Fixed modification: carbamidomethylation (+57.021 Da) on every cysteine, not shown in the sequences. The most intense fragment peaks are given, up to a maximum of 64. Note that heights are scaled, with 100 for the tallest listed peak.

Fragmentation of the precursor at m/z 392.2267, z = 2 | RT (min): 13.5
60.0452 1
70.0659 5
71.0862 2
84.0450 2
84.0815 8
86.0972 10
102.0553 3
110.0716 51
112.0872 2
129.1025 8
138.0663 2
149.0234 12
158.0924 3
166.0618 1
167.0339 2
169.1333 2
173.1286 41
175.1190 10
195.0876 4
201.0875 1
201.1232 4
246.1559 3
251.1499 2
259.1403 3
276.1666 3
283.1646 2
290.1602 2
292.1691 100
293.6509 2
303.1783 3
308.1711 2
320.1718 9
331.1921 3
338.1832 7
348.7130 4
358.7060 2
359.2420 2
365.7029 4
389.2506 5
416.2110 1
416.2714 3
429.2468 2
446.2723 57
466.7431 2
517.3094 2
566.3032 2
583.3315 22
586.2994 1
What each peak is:
175.1190: y1 +R
276.1666: y2 +T
389.2506: y3 +L
446.2723: y4 +G
583.3315: y5 +H
292.1691: y5^2
348.7130: y6^2 +L
201.1232: b2 +SL
338.1832: b3 +H
158.0924: y1-17
259.1403: y2-17
429.2468: y4-17
566.3032: y5-17
283.1646: y5-18^2
320.1718: b3-18
60.0452: a1
173.1286: a2
195.0876: int(HG)
251.1499: int(LH)
308.1711: int(LHG)
86.0972: immonium L/I
110.0716: immonium H
112.0872: immonium R-17
Possible sequences: {"SLHGLTR": "99%"}
Modified residues: none | Molecular formula: C33H58N12O10 | Precursor mass error: -1.3 ppm | Matched intensity: 82% | Cleavages seen: 6 of 6 | From protein: Large ribosomal subunit protein uL6 (rplF, Q0RRQ6) | Position in protein: 63-69 | Protein's organism: Frankia alni | Precursor neutral mass: 782.439 Da | Residues the ladder does not order: none

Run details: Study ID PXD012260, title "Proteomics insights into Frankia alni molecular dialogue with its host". Sample from Frankia alni ACN14a. Sample details: strain: ACN14a. Digestion was done with trypsin. Instrument for these spectra: Q Exactive.